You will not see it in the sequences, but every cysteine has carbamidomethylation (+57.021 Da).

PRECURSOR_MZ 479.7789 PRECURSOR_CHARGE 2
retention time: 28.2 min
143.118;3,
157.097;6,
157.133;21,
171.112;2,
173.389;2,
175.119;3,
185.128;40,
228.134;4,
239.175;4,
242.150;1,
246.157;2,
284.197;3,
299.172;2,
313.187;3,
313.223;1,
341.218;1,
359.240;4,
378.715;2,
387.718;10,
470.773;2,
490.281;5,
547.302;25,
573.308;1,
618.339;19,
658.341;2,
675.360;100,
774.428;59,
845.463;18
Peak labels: [(175.119, "y1 +R"), (246.157, "y2 +A"), (359.240, "y3 +L"), (490.281, "y4 +M"), (547.302, "y5 +G"), (618.339, "y6 +A"), (675.360, "y7 +G"), (774.428, "y8 +V"), (387.718, "y8^2+"), (845.463, "y9 +A"), (185.128, "b2 +LA"), (284.197, "b3 +V"), (341.218, "b4 +G"), (157.133, "a2"), (313.223, "a4"), (470.773, "p-H2O^2+"), (143.118, "internal AV-CO"), (157.097, "internal VG"), (171.112, "internal AV"), (228.134, "internal AVG"), (299.172, "internal AVGA")]
Matches:
- LAVGAGMLAR [0.99]
Chemical formula: C41H75N13O11S
Monoisotopic mass: 957.5430 Da
Precursor error: +0.3 ppm
Matched intensity: 96%
Backbone bonds with an ion: 9 of 9
From protein: Sodium/hydrogen exchanger family protein (FEAC_11290, A0A0D8FVQ1)
Residues: 297-306
Species: Ferrimicrobium acidiphilum
Residues whose order the peaks leave open: none

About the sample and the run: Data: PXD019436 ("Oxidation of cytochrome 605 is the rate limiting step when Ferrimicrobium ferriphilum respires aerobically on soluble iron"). The sample was obtained from Ferrimicrobium acidiphilum DSM 19497. Sample details: run type: fraction series; strain: DSM 19497; material: cells; fraction: basic reverse phase fraction 11. Cleavage enzyme: trypsin. Fragmentation was carried out by HCD, with Orbitrap Fusion as the instrument.